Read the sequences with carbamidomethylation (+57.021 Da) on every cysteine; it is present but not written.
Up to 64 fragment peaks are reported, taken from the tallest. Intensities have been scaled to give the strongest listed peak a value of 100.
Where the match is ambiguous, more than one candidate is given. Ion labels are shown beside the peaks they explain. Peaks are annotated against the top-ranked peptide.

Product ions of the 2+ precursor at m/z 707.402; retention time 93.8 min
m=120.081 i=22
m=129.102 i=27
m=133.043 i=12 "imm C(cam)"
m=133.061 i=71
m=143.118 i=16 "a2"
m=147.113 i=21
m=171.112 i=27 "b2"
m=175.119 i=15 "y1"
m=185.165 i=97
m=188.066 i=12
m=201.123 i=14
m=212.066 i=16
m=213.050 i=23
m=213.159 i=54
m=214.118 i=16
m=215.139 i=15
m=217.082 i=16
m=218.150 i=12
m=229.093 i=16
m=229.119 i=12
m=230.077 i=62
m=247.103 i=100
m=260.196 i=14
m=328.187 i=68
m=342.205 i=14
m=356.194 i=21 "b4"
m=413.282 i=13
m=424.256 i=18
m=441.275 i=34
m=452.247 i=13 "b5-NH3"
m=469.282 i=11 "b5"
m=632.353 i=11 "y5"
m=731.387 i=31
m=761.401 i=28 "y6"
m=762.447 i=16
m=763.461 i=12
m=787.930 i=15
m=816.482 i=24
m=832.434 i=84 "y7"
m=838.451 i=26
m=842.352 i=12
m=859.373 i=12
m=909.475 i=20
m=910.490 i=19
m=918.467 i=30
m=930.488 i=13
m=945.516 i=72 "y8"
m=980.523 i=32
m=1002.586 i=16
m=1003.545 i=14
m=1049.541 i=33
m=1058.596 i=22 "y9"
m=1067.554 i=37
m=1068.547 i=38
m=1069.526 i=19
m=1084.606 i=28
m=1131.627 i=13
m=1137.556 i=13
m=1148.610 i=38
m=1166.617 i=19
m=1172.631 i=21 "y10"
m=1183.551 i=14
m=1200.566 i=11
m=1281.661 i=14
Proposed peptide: LGANLLAECLALR
Certainty: 0.90
Other possibilities: none close
Modified residues: only the fixed ones
Elemental formula: C61H108N18O18S
Calculated mass: 1412.7810 Da
Intensity explained: 21%
Bonds covered: 8 of 12
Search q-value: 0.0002
Measured neutral mass: 1412.789 Da
Likely interfering peptide: VLDLIAHM(+15.99)ASVNN (2+, m/z 706.86): 133.061 y1, 213.159 b2, 247.103 y2, 328.187 b3, 762.447 b7, 859.373 y8, 980.523 b9, 1067.554 b10, 1166.617 b11, 1200.566 y11

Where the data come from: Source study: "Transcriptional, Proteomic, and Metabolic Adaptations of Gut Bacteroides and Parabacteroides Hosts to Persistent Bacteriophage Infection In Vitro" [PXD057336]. Digested with trypsin. Instrument: Orbitrap Exploris 480; fragmentation: HCD.